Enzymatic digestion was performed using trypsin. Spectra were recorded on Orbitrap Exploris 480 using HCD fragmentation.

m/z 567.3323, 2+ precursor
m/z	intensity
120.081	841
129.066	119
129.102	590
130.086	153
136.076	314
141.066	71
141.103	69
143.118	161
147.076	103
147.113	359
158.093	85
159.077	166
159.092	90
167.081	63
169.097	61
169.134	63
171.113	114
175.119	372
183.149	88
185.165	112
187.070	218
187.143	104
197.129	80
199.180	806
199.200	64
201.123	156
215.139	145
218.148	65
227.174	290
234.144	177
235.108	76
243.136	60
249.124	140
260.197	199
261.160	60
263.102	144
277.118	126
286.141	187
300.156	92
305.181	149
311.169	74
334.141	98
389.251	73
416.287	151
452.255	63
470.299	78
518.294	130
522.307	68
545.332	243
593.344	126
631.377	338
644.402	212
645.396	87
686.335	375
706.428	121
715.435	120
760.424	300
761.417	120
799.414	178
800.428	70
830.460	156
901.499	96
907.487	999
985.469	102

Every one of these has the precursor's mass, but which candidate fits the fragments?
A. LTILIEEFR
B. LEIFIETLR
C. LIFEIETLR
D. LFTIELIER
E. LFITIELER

Candidate C.

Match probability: 99%
Interpreted peaks: F immonium (120.081); y1-NH3 (158.093); y1 (175.119); a2 (199.180); b2 (227.174); y3 (389.251); y4 (518.294); y5 (631.377); y6 (760.424); y7 (907.487)